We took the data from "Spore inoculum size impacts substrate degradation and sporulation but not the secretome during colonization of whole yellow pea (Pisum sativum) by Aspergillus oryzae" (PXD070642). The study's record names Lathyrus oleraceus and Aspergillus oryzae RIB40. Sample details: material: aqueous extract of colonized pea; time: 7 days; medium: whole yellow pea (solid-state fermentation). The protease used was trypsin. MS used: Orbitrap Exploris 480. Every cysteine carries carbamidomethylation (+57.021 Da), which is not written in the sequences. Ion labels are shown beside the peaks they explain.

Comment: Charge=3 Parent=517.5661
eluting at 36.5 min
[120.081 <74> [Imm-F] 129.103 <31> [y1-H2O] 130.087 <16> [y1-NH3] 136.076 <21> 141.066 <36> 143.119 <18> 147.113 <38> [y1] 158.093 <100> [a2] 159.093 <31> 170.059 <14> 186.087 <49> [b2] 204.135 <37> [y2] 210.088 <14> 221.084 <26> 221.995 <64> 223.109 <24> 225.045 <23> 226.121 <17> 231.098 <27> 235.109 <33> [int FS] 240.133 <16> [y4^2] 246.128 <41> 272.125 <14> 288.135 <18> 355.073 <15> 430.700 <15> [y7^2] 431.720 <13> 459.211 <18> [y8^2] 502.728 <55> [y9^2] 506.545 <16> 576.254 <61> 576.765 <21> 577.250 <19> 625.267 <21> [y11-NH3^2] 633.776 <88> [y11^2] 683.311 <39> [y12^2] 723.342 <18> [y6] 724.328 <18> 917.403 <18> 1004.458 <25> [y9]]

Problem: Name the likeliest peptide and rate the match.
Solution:
#1 NAVDFSGHDEFQGK	0.99

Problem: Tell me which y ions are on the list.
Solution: y1, y2, y4, y6, y7, y8, y9, y11 and y12.

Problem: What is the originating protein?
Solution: Carboxypeptidase (AO090012000706, Q2UC77, Aspergillus oryzae), residues 408 to 421.

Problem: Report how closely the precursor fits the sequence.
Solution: m/z (calc) = 517.5672; error = -2.1 ppm.